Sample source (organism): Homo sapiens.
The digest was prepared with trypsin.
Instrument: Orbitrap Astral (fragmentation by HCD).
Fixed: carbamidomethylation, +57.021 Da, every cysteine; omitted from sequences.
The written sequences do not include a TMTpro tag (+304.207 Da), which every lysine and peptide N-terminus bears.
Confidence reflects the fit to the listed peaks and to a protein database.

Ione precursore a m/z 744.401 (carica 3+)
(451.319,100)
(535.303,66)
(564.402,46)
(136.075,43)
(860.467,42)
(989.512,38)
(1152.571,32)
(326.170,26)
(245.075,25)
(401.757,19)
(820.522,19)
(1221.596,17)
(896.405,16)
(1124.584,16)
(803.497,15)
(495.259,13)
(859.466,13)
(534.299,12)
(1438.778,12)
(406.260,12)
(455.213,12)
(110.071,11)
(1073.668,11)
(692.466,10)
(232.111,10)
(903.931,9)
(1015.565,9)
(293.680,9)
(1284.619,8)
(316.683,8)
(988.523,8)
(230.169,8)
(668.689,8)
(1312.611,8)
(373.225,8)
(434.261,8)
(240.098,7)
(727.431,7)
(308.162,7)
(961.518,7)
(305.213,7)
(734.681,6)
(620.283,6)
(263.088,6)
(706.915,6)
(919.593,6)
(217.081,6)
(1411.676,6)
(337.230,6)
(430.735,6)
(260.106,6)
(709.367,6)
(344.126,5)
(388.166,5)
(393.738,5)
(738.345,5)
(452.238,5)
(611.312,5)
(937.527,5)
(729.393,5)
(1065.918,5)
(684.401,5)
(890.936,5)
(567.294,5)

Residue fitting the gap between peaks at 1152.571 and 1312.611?
The distance between the peaks is 160.040, which fits the residue mass of cysteine (C) with carbamidomethylation, 160.031.

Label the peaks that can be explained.
* 451.319 = y1
* 564.402 = y2
* 692.466 = y3
* 820.522 = y4
* 919.593 = y5
* 406.260 = b1
* 535.303 = b2
* 860.467 = b5
* 989.512 = b6
* 1152.571 = b7
* 1312.611 = b8
* 1411.676 = b9
* 803.497 = y4-NH3
* 727.431 = b4-H2O
* 961.518 = a6
* 1124.584 = a7
* 217.081 = int(DE-CO)
* 232.111 = int(CV-CO)
* 245.075 = int(DE)
* 260.106 = int(CV)
* 326.170 = int(PID)
* 388.166 = int(CVQ)
* 455.213 = int(EPID)
* 136.075 = immonium Y
* 305.213 = intact tag

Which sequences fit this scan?
TEPIDEYCVQQLK (99%)

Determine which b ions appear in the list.
b1, b2, b5, b6, b7, b8 and b9.